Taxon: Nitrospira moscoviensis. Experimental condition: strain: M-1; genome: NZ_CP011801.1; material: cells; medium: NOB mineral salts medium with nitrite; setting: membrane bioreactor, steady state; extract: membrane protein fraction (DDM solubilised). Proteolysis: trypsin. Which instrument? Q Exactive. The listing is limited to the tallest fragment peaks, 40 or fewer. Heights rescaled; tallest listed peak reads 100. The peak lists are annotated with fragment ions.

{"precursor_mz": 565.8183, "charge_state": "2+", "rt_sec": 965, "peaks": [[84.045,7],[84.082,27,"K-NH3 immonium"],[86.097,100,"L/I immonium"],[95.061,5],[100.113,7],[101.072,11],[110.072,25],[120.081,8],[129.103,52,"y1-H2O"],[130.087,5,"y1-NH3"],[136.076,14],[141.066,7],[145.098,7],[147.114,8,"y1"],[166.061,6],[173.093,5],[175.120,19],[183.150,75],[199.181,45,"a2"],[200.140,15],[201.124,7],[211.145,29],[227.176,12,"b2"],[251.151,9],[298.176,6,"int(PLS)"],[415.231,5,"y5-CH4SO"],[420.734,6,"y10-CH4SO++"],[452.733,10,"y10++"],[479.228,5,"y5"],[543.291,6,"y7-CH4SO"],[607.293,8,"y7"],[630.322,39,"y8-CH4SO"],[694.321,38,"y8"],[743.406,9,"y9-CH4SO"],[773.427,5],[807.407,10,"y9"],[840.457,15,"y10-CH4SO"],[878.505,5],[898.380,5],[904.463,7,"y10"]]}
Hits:
1. LLPLSGAGAGM(ox)K - 99%
Elemental formula: C49H87N13O15S | Calculated monoisotopic mass: 1129.6165 Da | Matched intensity: 60% | Backbone bonds with an ion: 6 of 11 | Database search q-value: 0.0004 | Species: Nitrospira moscoviensis | Measured neutral mass: 1129.622 Da